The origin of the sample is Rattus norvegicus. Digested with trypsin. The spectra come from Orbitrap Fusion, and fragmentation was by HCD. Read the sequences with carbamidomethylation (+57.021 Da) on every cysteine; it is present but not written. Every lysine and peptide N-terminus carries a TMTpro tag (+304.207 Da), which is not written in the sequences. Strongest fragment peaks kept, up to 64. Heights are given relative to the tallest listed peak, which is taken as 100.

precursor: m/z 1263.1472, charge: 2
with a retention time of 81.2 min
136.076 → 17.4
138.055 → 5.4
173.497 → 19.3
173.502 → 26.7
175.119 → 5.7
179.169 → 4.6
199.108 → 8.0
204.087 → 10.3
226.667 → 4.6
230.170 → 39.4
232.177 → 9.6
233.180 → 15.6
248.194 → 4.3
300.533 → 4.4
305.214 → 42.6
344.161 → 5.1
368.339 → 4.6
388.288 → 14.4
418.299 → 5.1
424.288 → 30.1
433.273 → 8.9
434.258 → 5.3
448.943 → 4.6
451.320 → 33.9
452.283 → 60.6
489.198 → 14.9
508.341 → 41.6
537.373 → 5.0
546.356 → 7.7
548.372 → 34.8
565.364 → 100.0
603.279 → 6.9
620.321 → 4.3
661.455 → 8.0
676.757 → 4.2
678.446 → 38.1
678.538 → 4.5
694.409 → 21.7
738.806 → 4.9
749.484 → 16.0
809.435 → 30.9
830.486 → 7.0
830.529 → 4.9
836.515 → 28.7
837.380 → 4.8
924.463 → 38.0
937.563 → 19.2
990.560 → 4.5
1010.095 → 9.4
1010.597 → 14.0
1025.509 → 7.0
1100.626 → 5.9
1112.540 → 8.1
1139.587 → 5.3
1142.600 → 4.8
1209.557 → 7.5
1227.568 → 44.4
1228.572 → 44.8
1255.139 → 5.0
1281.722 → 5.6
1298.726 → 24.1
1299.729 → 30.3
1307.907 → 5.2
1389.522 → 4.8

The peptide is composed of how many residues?
Its length is 18 residues.

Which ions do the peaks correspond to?
451.320 is y1 +K | 508.341 is y2 +G | 678.446 is y4 +LG | 749.484 is y5 +A | 836.515 is y6 +S | 937.563 is y7 +T | 1100.626 is y8 +Y | 1298.726 is y10 +PT | 452.283 is b1 +F | 565.364 is b2 +L | 694.409 is b3 +E | 809.435 is b4 +D | 924.463 is b5 +D | 1025.509 is b6 +T | 1112.540 is b7 +S | 1227.568 is b8 +D | 1209.557 is b8-H2O | 424.288 is a1 | 537.373 is a2 | 199.108 is int(PT) | 136.076 is immonium Y | 305.214 is whole tag | 1228.572 is b8 isotope | 1299.729 is y10 isotope

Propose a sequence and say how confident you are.
1. FLEDDTSDPTYTSALGGK | 99%

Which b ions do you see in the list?
b1, b2, b3, b4, b5, b6, b7 and b8.

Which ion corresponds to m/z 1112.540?
The peak at m/z 1112.540 is b7: the first 7 residues (FLEDDTS), charge 1+.